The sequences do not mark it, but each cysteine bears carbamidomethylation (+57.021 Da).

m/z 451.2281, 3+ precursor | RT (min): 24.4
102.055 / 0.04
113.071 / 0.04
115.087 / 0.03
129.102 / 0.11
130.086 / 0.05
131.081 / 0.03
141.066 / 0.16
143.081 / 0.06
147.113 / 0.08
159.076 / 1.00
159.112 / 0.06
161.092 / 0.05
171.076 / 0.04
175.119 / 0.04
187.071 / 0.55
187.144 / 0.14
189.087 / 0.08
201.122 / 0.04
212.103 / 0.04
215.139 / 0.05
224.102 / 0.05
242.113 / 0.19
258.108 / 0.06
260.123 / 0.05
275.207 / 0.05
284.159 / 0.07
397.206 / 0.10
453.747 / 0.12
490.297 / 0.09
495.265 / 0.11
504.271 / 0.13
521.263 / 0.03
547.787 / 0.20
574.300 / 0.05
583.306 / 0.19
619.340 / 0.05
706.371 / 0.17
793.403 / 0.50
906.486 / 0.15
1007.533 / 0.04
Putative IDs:
1. DAASTLSSESQKK	firm
Modified residues: none
Intensity explained: 90%
Backbone bonds with an ion: 10 of 12
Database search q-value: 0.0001
Species: Marchantia polymorpha
Observed mass: 1350.662 Da
Order not shown by the fragments: D1-A2, S10-Q11
Matched peaks:
  102.055 Imm-E
  115.087 int AA-CO
  129.102 y1-H2O
  130.086 y1-NH3
  143.081 int AA
  147.113 y1
  159.076 a2
  161.092 int ST-CO
  171.076 int ST-H2O
  187.071 b2
  187.144 int TL-CO
  189.087 int ST
  201.122 int LS
  215.139 int TL
  242.113 int AST-H2O
  258.108 b3
  260.123 int AST
  275.207 y2
  397.206 y7^2
  453.747 y8^2
  490.297 y4
  495.265 y9-H2O^2
  504.271 y9^2
  547.787 y10^2
  574.300 y11-H2O^2
  583.306 y11^2
  619.340 y5
  706.371 y6
  793.403 y7
  906.486 y8
  1007.533 y9

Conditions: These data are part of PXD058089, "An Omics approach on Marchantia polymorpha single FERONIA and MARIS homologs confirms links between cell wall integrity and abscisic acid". Biological source: Marchantia polymorpha. Proteins were subjected to digestion with trypsin. Instrument and fragmentation method: Q Exactive Plus, HCD.